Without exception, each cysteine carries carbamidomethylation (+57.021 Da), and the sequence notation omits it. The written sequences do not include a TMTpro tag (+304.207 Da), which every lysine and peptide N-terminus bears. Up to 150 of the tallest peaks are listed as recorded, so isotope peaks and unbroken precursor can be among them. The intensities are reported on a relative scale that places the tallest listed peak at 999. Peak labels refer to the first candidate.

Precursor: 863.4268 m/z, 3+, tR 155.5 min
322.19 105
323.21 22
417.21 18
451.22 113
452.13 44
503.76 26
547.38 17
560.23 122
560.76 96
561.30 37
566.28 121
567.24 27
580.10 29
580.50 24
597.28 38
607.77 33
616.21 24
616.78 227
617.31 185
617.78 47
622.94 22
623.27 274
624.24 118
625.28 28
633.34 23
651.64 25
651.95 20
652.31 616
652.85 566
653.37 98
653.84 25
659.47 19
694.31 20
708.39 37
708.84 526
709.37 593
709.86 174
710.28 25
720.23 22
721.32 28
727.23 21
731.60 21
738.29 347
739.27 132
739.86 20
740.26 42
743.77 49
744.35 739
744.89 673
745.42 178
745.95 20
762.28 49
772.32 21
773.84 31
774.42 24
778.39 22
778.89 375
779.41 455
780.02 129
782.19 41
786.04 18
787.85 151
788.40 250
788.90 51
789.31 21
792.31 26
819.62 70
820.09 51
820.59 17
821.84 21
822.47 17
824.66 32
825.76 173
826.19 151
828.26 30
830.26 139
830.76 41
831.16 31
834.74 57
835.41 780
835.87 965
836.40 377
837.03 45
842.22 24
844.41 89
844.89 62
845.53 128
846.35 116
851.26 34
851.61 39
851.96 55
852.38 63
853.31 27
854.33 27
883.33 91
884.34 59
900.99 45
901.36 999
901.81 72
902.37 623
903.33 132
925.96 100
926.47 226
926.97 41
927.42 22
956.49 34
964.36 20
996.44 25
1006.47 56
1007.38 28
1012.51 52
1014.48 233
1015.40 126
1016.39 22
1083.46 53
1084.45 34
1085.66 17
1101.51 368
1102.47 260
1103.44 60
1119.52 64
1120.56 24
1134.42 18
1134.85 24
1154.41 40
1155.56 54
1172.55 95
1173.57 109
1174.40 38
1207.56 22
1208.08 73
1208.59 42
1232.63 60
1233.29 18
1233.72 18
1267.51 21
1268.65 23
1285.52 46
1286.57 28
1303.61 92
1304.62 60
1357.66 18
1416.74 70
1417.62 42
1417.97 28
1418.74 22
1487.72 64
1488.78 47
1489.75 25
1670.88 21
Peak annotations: y2 +FR at 322.19 | y3 +E at 451.22 | y4 +D at 566.28 | y5 +G at 623.27 | y6 +D at 738.29 | y7 +Y at 901.36 | y8 +I at 1014.48 | y9 +S at 1101.51 | y10 +A at 1172.55 | y11 +L at 1285.52 | b3 +EAQ at 633.34 | b6 +EDE at 1006.47 | b7 +L at 1119.52 | b7^2+ at 560.23 | b8 +L at 1232.63 | b8^2+ at 616.78 | b9 +A at 1303.61 | b9^2+ at 652.31 | b10 +L at 1416.74 | b10^2+ at 709.37 | b11 +A at 1487.72 | b11^2+ at 744.89 | b12^2+ +S at 788.40 | b13^2+ +I at 844.41 | b14^2+ +Y at 926.47 | b19^2+ at 1207.56 | y6-NH3 at 721.32 | y7-H2O at 883.33 | y8-H2O at 996.44 | y9-H2O at 1083.46 | b12-H2O^2+ at 778.89 | b13-H2O^2+ at 835.41 | y3 isotope at 452.13 | y4 isotope at 567.24 | y5 isotope at 624.24 | y6 isotope at 739.27 | b6 isotope at 1007.38 | y8 isotope at 1015.40 | b7 isotope at 1120.56 | y11 isotope at 1286.57 | b9 isotope at 1304.62 | b10 isotope at 1417.62 | b11 isotope at 1488.78
Shortlist:
- EAQEDELLALASIYDGDEFR	99%
Elemental formula: C107[13C]7H175N25[15N]2O41; Error: -1.1 ppm; From protein: E3 ubiquitin-protein ligase RNF14 (RNF14, Q9UBS8); Protein positions: 7-26; Organism: Homo sapiens; Neutral mass: 2587.259 Da; Stretches of unproven order: E1-Q3, E4-E6

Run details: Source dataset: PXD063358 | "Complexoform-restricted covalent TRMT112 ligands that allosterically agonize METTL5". The biological source of the sample is Homo sapiens. Experimental condition: strain: Ramos; material: cells; extract: streptavidin enrichment of probe-labelled proteins (protein-directed ABPP); method: TMT multiplex, MS3, Orbitrap; multiplexed conditions: DMSO or competitors FWG-1A, FWG-1B, FWG-2A, FWG-2B (50 µM, 3 h) followed by alkyne probes FWG-3A, FWG-3B, FWG-4A, FWG-4B (10 µM, 1 h); fraction: 04. Proteolysis: trypsin. Fragmented using CID. Expect fragment mass errors of up to 0.5 m/z.